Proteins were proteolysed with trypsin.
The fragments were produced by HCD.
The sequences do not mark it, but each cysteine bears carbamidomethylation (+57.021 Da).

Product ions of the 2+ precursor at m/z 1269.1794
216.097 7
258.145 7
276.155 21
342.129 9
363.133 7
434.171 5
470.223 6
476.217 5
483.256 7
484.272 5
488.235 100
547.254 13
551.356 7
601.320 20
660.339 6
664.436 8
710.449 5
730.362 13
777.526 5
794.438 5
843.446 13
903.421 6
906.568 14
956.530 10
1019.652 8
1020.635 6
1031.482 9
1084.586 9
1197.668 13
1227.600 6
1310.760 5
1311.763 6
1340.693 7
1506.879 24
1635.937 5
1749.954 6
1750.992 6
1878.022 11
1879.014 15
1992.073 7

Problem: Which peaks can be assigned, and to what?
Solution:
* 216.097 = internal ASG
* 258.145 = y2-H2O
* 276.155 = y2
* 342.129 = internal PDE
* 363.133 = internal SGAM[+15.9949]
* 470.223 = y4-H2O
* 483.256 = b6-CH4SO
* 488.235 = y4
* 547.254 = b6
* 551.356 = internal PVILQ
* 601.320 = y5
* 660.339 = b7
* 664.436 = internal PVILQL
* 730.362 = y6
* 843.446 = y7
* 903.421 = b10
* 956.530 = y8
* 1031.482 = b11
* 1084.586 = y9
* 1197.668 = y10
* 1227.600 = b13
* 1310.760 = y11
* 1311.763 = y11 M+1
* 1340.693 = b14
* 1506.879 = y13
* 1749.954 = y15
* 1878.022 = y17
* 1879.014 = y17 M+1

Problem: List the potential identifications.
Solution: IASGAM[+15.9949]LGADQPVILQLLEIPDEK
Probability: 0.98